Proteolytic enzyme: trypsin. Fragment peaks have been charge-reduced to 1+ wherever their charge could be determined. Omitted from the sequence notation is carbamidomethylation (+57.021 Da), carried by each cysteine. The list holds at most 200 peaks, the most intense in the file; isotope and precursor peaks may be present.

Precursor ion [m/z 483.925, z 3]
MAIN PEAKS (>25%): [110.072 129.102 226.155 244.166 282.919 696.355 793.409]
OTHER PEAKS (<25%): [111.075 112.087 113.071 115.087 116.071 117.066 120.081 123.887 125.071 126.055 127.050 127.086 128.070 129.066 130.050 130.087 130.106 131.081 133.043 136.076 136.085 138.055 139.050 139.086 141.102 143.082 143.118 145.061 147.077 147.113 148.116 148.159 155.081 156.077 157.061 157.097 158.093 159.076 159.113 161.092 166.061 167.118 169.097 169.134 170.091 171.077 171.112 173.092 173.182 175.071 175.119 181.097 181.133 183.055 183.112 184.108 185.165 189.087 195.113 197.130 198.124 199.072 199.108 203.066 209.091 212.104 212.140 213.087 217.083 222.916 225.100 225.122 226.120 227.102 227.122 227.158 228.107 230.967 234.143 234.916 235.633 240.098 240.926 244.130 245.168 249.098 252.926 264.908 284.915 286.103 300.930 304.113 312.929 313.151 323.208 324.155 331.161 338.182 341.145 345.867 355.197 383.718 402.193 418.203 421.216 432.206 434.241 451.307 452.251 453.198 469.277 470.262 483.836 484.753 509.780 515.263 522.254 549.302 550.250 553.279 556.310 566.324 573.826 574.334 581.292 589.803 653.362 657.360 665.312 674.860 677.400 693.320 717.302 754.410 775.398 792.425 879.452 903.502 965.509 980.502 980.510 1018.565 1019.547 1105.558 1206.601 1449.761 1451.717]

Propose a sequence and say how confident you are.
  TSDKPKPPEPEPK - secure

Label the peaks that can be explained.
y1-H2O at 129.102 | y1-NH3 at 130.087 | y1-H2O iso1 at 130.106 | y1 at 147.113 | y1 iso1 at 148.116 | a2 at 161.092 | b2-H2O at 171.077 | b2 at 189.087 | y2-H2O at 226.155 | y2-H2O iso1 at 227.158 | y4++ at 235.633 | y2 at 244.166 | y2 iso1 at 245.168 | b3-H2O at 286.103 | b3 at 304.113 | int SDK-H2O at 313.151 | int PKP at 323.208 | int PPE at 324.155 | int SDK at 331.161 | y3-H2O at 355.197 | b4 at 432.206 | y4-H2O at 452.251 | int PEPE at 453.198 | int DKPK at 469.277 | y4 at 470.262 | y9++ at 509.780 | int PKPPE at 549.302 | int PPEPE at 550.250 | y10++ at 573.826 | y5-H2O at 581.292 | b6 at 657.360 | y12++ at 674.860 | y6 at 696.355 | b7 at 754.410 | y7-H2O at 775.398 | y7 at 793.409 | y8-H2O at 903.502 | b9 at 980.502 | y9 at 1018.565 | b11 at 1206.601 | parent at 1449.761

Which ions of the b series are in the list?
b2, b3, b4, b6, b7, b9 and b11.

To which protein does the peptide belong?
Uncharacterized protein LOC118265808 isoform X1 (LOC118265808, A0A9R0CZK3, Spodoptera frugiperda), residues 3042 to 3054.